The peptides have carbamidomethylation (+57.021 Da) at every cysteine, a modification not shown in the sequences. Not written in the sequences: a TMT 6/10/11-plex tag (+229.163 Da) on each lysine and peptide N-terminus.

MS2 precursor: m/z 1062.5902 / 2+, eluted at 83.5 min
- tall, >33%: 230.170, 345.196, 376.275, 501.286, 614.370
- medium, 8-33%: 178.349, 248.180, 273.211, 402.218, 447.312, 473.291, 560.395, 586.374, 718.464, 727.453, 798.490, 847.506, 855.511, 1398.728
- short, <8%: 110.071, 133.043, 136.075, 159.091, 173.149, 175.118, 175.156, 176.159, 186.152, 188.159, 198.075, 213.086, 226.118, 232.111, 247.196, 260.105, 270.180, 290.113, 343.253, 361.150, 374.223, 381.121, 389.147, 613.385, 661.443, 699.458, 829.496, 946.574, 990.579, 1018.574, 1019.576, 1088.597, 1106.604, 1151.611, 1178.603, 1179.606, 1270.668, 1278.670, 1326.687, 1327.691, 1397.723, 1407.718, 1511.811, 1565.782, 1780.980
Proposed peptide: N(+0.98)GVIIAGYCVEGTLAK (0.99)
Precursor error: -2.1 ppm
Bonds covered: 15 of 15
Identified fragments:
ion	m/z
C(cam) immonium	133.043
Y immonium	136.075
cleaved tag	230.170
internal CV-CO	232.111
internal CV	260.105
internal GVI	270.180
b1	345.196
a2	374.223
y1	376.275
internal GYC	381.121
internal CVE	389.147
b2	402.218
y2	447.312
a3	473.291
b3	501.286
y3	560.395
a4	586.374
b4	614.370
y4	661.443
a5	699.458
y5	718.464
b5	727.453
b6	798.490
y6-H2O	829.496
y6	847.506
b7	855.511
y7	946.574
a8	990.579
b8	1018.574
b8 13C	1019.576
y8-H2O	1088.597
y8	1106.604
b9	1178.603
b9 13C	1179.606
y10	1326.687
y10 13C	1327.691
y11	1397.723

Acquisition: Species in the dataset: Homo sapiens and Mus musculus. The study profiles proteome, phosphoproteome and enriched kinome of estrogen receptor-positive breast cancer patient-derived xenograft tumors, including ESR1 fusion-driven models, to find kinase reprogramming that could be targeted. Tumors were compared in multiplexed TMT experiments with deep fractionation and by targeted kinobead assays. Digestion: trypsin. Spectra from LTQ Orbitrap, fragmentation method HCD.